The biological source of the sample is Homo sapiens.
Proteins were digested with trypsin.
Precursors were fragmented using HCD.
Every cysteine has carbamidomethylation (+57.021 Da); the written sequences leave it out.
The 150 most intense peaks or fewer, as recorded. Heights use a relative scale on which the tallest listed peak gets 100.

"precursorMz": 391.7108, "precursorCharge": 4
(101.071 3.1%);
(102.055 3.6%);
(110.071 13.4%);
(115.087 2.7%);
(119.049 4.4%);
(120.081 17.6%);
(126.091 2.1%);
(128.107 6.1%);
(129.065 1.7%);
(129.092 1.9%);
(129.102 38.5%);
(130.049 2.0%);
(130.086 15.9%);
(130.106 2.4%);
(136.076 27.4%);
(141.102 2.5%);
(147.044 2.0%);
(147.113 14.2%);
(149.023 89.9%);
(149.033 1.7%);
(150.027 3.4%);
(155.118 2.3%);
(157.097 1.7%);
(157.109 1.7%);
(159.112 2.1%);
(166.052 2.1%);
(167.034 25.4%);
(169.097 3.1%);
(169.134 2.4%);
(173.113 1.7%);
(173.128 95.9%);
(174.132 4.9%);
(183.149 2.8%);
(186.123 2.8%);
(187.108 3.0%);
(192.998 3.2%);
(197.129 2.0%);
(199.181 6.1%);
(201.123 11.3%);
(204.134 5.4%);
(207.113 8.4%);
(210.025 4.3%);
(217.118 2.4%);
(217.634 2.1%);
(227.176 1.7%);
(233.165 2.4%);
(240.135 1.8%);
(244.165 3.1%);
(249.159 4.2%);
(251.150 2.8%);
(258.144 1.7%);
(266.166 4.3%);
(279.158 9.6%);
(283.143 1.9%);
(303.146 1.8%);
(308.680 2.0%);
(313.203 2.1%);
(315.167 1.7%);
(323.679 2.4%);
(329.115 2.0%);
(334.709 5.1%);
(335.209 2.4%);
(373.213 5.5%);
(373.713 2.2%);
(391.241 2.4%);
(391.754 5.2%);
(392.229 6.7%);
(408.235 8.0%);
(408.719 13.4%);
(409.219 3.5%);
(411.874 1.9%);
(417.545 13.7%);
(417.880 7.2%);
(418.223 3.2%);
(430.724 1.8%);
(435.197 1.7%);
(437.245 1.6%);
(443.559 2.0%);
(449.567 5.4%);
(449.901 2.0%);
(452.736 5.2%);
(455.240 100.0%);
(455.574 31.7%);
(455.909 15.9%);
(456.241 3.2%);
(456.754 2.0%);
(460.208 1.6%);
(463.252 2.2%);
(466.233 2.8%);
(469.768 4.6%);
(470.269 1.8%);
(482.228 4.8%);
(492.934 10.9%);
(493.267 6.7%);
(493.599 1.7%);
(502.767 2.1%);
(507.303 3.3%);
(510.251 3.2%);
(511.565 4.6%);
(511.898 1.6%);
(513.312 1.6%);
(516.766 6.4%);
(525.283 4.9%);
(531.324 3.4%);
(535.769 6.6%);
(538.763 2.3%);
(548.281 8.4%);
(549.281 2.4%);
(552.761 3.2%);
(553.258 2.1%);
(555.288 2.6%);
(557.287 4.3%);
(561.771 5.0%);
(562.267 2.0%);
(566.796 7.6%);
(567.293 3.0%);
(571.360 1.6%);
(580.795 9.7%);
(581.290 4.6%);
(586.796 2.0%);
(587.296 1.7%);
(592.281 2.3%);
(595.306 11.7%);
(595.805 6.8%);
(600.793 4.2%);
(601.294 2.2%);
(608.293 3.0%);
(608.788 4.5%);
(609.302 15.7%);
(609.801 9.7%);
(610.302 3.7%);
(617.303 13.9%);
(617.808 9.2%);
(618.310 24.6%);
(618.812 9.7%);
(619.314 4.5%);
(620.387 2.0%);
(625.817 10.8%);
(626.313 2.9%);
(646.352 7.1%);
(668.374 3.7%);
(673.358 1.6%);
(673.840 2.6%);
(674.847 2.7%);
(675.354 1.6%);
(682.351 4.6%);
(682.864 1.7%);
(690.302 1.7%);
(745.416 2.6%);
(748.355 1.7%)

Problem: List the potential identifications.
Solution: SLLYRDAERQQGK
Posterior probability: 0.99

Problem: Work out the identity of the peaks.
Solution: 147.113 -> y1+; 204.134 -> y2+; 308.680 -> y5++; 408.719 -> y7++; 466.233 -> y8++; 625.817 -> y10++; 417.545 -> y10+++; 682.351 -> y11++; 455.240 -> y11+++; 492.934 -> y12+++; 201.123 -> b2+; 129.102 -> y1-H2O+; 130.086 -> y1-NH3+; 186.123 -> y2-H2O+; 187.108 -> y2-NH3+; 315.167 -> y3-NH3+; 535.769 -> y9-NH3++; 617.303 -> y10-NH3++; 673.840 -> y11-NH3++; 173.128 -> a2+; 199.181 -> int LL-CO; 227.176 -> int LL; 435.197 -> int YRD; 548.281 -> int LYRD; 101.071 -> immonium Q; 102.055 -> immonium E; 136.076 -> immonium Y; 130.106 -> y1-H2O+ M+1; 174.132 -> a2+ M+1; 409.219 -> y7++ M+1; 417.880 -> y10+++ M+1; 455.574 -> y11+++ M+1; 455.909 -> y11+++ M+2; 456.241 -> y11+++ M+3; 493.267 -> y12+++ M+1; 493.599 -> y12+++ M+2; 549.281 -> int LYRD M+1; 617.808 -> y10-NH3++ M+1; 626.313 -> y10++ M+1

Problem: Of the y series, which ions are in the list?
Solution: y1, y2, y5, y7, y8, y10, y11 and y12.

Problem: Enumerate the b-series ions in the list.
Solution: b2.

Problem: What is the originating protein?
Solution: Ras-related protein Rab-33A (RAB33A, Q14088), residues 207 to 219.

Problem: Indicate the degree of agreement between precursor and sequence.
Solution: That is an error of -1.5 ppm, since the calculated m/z is 391.7114.